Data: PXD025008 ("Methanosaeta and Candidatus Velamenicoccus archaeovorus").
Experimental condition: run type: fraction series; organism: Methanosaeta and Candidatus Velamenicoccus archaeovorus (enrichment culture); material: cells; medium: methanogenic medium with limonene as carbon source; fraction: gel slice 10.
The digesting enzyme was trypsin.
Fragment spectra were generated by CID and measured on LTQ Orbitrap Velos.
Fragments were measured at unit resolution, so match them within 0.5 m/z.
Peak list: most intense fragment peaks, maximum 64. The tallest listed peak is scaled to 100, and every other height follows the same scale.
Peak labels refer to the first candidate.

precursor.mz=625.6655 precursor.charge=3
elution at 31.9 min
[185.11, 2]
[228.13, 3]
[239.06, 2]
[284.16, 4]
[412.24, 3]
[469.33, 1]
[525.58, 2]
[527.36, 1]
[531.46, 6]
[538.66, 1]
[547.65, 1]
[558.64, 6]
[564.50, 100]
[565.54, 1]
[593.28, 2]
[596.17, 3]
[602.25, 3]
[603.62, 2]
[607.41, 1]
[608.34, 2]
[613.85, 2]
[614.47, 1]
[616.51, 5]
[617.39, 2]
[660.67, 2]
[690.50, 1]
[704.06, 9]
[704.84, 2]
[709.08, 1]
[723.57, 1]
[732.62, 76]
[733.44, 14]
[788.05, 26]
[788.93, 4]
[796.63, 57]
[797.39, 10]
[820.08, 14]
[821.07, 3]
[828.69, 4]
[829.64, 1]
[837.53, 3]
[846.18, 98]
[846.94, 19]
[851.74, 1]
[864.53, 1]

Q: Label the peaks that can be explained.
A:
660.67 → y11^2
704.06 → y12^2 +S
732.62 → y13^2 +G
796.63 → y14^2 +Q
531.46 → y14^3
846.18 → y15^2 +V
564.50 → y15^3
602.25 → y16^3 +I
185.11 → b2 +AI
284.16 → b3 +V
412.24 → b4 +Q

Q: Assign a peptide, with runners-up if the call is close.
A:
  AIVQGSEDQEKYPIVAK: near certain

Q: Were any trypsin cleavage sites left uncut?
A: Cleavage did not occur after K11; the total is 1.

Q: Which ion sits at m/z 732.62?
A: That peak, m/z 732.62, is y13^2: the last 13 residues (GSEDQEKYPIVAK), charge 2+.

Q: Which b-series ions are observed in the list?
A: b2, b3 and b4.

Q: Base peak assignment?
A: The ion observed at m/z 564.50 is y15^3. It represents the last 15 residues (VQGSEDQEKYPIVAK), charge 3+.